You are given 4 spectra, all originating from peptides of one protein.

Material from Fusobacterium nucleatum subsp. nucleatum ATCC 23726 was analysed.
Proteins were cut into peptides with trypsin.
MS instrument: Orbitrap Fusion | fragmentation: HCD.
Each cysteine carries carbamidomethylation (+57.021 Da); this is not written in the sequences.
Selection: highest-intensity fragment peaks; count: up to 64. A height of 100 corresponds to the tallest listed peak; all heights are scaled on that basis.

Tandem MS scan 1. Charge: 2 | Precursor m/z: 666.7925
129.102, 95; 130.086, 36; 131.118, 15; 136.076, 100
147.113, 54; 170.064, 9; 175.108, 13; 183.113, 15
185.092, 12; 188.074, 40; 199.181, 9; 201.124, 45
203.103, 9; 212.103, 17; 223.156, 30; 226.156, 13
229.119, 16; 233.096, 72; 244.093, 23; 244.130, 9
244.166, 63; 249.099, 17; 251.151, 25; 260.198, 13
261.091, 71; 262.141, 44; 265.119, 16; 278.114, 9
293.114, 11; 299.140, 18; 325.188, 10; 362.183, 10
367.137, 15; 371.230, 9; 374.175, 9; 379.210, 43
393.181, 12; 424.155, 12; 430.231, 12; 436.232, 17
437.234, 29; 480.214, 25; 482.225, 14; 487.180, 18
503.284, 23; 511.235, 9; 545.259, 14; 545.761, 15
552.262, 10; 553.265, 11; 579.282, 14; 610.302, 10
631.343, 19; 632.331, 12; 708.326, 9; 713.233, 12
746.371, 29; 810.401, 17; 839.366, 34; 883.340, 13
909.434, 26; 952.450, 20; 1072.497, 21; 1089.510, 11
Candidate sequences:
1) MEYYNENEIK [secure, 99%]
Matched peaks:
| m/z | ion |
|---|---|
| 136.076 | Imm-Y |
| 129.102 | y1-H2O+ |
| 233.096 | a2+ |
| 261.091 | b2+ |
| 147.113 | y1+ |
| 130.086 | y1-NH3+ |
| 746.371 | y6+ |
| 909.434 | y7+ |
| 503.284 | y4+ |
| 1072.497 | y8+ |
| 487.180 | int. NENE |
| 260.198 | y2+ |
| 424.155 | b3+ |
| 632.331 | y5+ |
| 371.230 | y3-H2O+ |
Probably mixed in: IQHIMEVSMDK (2+), giving y2+ 262.141, b3+ 379.210, y3+ 393.181, y4+ 480.214, y5+ 579.282, y6+ 708.326, y7+ 839.366, y8+ 952.450, y9+ 1089.510

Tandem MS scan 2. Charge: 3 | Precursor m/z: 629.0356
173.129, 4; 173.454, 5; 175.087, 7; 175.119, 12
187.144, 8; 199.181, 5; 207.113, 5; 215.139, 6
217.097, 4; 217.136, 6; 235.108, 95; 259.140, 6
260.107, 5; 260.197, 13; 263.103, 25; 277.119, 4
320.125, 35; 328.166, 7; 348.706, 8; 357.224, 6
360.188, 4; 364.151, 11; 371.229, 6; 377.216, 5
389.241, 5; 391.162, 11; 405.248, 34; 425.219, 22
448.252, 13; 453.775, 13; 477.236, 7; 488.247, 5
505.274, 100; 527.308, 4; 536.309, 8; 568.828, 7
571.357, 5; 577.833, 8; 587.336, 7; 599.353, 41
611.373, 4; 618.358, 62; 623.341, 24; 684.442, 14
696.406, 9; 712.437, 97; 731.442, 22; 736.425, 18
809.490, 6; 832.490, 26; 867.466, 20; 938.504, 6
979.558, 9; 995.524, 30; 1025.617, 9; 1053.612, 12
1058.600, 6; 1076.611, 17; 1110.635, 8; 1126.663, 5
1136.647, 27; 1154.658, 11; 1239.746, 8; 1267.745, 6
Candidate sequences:
1) SIRIELPPFTLIGATTR [secure, 99%]
Matched peaks:
| m/z | ion |
|---|---|
| 505.274 | y5+ |
| 712.437 | b6+ |
| 618.358 | y6+ |
| 599.353 | b5+ |
| 405.248 | b7++ |
| 1136.647 | b10-H2O+ |
| 832.490 | y8+ |
| 731.442 | y7+ |
| 1076.611 | y10+ |
| 684.442 | a6+ |
| 453.775 | b8++ |
| 448.252 | y4+ |
| 1053.612 | b9+ |
| 175.119 | y1+ |
| 1154.658 | b10+ |
| 979.558 | y9+ |
| 1025.617 | a9+ |
| 577.833 | b10++ |
| 1239.746 | a11+ |
| 187.144 | int. TL-CO |
| 587.336 | y11++ |
| 568.828 | b10-H2O++ |
| 809.490 | b7+ |
| 1058.600 | y10-H2O+ |
| 215.139 | int. TL |
| 259.140 | y2-NH3+ |
| 1267.745 | b11+ |
| 357.224 | b3+ |
| 571.357 | a5+ |
| 377.216 | y3+ |
| 1126.663 | a10+ |
| 488.247 | y5-NH3+ |
| 360.188 | y3-NH3+ |
| 527.308 | b9++ |
| 173.129 | a2+ |
Probably mixed in: DFGAMISFELK (2+), giving y2+ 260.197, b2+ 263.103, b3+ 320.125, y3+ 389.241, b4+ 391.162, y4+ 536.309, y5+ 623.341, y6+ 736.425, y7+ 867.466, y8+ 938.504, y9+ 995.524

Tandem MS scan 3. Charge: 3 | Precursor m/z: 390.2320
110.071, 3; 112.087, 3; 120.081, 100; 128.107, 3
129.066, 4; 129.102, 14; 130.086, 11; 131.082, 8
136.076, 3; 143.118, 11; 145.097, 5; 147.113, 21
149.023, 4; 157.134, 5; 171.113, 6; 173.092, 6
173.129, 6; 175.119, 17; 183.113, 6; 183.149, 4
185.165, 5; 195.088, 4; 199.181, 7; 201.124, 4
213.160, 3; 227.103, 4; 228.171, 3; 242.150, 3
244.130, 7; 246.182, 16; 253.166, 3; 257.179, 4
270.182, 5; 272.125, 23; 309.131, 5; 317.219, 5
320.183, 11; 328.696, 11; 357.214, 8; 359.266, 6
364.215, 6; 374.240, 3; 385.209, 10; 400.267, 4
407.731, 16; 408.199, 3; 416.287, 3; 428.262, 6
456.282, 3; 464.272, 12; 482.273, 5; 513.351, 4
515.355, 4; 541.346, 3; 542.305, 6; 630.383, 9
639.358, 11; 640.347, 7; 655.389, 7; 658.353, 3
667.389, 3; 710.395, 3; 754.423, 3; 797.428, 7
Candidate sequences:
1) AGLLSAPLRDR [secure, 99%]
Matched peaks:
| m/z | ion |
|---|---|
| 175.119 | y1+ |
| 407.731 | y7++ |
| 464.272 | y8++ |
| 639.358 | y5-NH3+ |
| 320.183 | y5-NH3++ |
| 328.696 | y5++ |
| 797.428 | y7-NH3+ |
| 542.305 | y4-NH3+ |
| 364.215 | y6++ |
| 482.273 | int. PLRD |
| 129.066 | b2+ |
| 710.395 | y6-NH3+ |
| 242.150 | b3+ |
| 112.087 | Imm-R-NH3 |

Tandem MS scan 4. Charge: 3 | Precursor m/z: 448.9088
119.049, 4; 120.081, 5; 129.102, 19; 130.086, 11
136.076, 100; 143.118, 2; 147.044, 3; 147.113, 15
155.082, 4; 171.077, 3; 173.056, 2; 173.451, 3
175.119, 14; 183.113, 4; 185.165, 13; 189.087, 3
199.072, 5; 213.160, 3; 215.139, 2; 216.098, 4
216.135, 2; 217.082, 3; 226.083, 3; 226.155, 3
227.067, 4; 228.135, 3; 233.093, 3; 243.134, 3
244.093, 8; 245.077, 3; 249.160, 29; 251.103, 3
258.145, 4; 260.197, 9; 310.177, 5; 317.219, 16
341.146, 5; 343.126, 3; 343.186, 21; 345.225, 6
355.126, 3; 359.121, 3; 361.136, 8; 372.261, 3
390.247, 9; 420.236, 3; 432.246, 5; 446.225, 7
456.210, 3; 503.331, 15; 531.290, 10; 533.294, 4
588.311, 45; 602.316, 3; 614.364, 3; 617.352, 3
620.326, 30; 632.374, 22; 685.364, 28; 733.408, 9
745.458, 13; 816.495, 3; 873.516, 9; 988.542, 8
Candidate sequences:
1) INEDGAIEISKR [secure, 99%]
Matched peaks:
| m/z | ion |
|---|---|
| 632.374 | y5+ |
| 503.331 | y4+ |
| 175.119 | y1+ |
| 745.458 | y6+ |
| 390.247 | y3+ |
| 873.516 | y8+ |
| 988.542 | y9+ |
| 228.135 | b2+ |
| 614.364 | y5-H2O+ |
| 816.495 | y7+ |

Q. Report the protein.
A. Holliday junction branch migration complex subunit RuvB (ruvB, Q8RE97).

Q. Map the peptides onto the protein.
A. SIRIELPPFTLIGATTR (144-160), AGLLSAPLRDR (161-171), MEYYNENEIK (178-187), INEDGAIEISKR (201-212).

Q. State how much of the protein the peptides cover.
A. They cover 15% of the protein, 50 of its 332 residues.